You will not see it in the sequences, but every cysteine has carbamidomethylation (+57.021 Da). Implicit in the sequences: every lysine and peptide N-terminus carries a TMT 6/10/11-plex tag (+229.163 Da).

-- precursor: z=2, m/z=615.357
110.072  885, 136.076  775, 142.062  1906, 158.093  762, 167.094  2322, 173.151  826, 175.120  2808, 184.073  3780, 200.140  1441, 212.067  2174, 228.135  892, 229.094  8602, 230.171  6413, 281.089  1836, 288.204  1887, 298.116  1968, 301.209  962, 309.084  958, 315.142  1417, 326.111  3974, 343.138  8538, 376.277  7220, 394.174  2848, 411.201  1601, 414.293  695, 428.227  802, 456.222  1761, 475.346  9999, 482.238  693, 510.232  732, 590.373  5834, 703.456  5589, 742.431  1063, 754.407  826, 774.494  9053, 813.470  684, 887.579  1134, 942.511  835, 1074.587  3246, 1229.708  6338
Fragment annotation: [(175.120, "y1"), (288.204, "y2"), (301.209, "b1"), (414.293, "b2"), (742.431, "b6"), (813.470, "b7"), (942.511, "b8"), (158.093, "y1-17"), (1229.708, "parent"), (230.171, "whole tag")]
Candidates: {"ALAEAGAEIR": "90%"}
Molecular formula: C50[13C]4H93N14[15N]O17 | Calculated monoisotopic mass: 1228.6978 Da | Matched intensity: 19% | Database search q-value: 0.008 | Protein: Phosphoenolpyruvate synthase (ppsA, Q0KA33) | Protein positions: 84-93 | Taxon: Cupriavidus necator | Precursor neutral mass: 1228.699 Da

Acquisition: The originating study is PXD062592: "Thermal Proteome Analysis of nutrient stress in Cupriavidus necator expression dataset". Origin (species): Cupriavidus necator H16. Sample details: strain: H16; material: cells. The peptides come from proteins digested with trypsin. The instrument used was Q Exactive. Fragment peaks have been charge-reduced to 1+ wherever their charge could be determined.